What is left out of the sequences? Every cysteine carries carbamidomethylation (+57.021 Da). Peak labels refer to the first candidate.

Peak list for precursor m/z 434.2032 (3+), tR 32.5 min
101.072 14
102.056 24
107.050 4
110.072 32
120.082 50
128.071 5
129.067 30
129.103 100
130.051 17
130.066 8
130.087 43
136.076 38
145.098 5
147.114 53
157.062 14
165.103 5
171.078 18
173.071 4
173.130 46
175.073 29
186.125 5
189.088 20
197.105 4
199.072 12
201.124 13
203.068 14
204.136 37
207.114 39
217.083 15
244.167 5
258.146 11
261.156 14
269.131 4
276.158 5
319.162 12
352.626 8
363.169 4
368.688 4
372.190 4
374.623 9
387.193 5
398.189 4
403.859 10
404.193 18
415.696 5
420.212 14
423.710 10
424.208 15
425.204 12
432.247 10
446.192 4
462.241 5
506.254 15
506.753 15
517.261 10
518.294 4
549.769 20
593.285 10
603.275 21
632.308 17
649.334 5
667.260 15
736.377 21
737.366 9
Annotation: 147.114 = y1; 261.156 = y2; 518.294 = y4; 649.334 = y5; 736.377 = y6; 368.688 = y6^2+; 506.254 = y8^2+; 549.769 = y9^2+; 593.285 = y10^2+; 203.068 = b2; 129.103 = y1-H2O; 130.087 = y1-NH3; 372.190 = y3-H2O; 632.308 = y5-NH3; 423.710 = y7-H2O^2+; 424.208 = y7-NH3^2+; 175.073 = a2; 363.169 = int. SFQ; 101.072 = imm(Q); 102.056 = imm(E); 120.082 = imm(F); 506.753 = y8^2+ M+1
Suggested sequence: N[Deamidated]SSFQSMKENK - 0.99
Modifications: deamidation on N1
Formula: C53H85N15O21S
Intensity explained: 46%
Species: Homo sapiens
Residues the ladder does not order: F4-Q5, K8-E9

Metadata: The sample was sourced from Homo sapiens. Sample details: method: Q Exactive, LC-MS/MS. The proteins were cleaved with trypsin. Which fragmentation method? HCD.